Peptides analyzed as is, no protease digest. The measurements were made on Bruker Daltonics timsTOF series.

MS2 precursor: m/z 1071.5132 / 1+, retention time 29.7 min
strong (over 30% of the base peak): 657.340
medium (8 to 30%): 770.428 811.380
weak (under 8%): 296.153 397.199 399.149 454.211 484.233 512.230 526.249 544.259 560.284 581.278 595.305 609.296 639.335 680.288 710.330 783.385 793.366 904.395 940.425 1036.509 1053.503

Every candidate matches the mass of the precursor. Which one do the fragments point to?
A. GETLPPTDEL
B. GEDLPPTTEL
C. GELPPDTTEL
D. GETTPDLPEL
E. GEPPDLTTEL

GEDLPPTTEL, candidate B. In terms of matched b and y ions, the counts are 3 for A, 8 for B, 5 for C, 2 for D and 4 for E.

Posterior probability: 0.99
What each peak is: 484.23 (a5), 512.23 (b5), 526.25 (internal PPTTE), 560.28 (y5), 609.30 (b6), 639.34 (y6-H2O), 657.34 (y6), 710.33 (b7), 770.43 (y7), 783.39 (a8), 793.37 (b8-H2O), 811.38 (b8), 940.43 (b9), 1053.50 (precursor-H2O)